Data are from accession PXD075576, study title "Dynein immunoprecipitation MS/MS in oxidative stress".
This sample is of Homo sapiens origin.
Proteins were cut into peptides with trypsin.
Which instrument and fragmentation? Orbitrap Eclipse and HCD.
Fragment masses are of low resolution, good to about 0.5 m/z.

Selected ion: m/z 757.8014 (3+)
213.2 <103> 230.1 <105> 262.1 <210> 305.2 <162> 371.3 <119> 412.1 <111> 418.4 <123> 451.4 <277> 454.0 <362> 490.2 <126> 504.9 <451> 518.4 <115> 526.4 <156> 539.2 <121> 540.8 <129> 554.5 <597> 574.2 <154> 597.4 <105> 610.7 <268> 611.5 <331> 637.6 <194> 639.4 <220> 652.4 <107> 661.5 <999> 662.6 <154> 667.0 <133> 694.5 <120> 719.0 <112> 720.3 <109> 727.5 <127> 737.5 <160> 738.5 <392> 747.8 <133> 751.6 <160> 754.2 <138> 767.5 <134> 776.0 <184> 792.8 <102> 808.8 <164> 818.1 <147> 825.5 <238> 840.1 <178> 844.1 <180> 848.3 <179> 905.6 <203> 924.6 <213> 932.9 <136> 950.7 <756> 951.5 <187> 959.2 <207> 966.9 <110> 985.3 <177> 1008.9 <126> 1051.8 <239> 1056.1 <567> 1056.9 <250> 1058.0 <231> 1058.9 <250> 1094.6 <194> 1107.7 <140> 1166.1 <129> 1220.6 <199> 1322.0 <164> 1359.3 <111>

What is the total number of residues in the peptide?
Length: 12 residues.

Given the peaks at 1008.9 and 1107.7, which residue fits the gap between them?
Observed difference: 98.8. Matching residue: valine (V). Residue mass: 99.1.

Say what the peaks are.
| m/z | ion |
|---|---|
| 451.4 | y1 |
| 504.9 | b4++ |
| 526.4 | y6++ |
| 554.5 | b5++ |
| 637.6 | y2 |
| 661.5 | b7++ |
| 737.5 | b1 |
| 738.5 | y3 |
| 767.5 | b9++ |
| 818.1 | b10++ |
| 950.7 | y5 |
| 951.5 | y5 isotope |
| 1008.9 | b4 |
| 1051.8 | y6 |
| 1107.7 | b5 |
| 1322.0 | b7 |

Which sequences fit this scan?
[+304.2071]-K[+304.2071]LGTVITPDTWK[+304.2071]
Confidence in the match: very high
Close rivals: -

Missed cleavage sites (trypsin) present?
Missed after K1; count 1.

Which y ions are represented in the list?
y1, y2, y3, y5 and y6.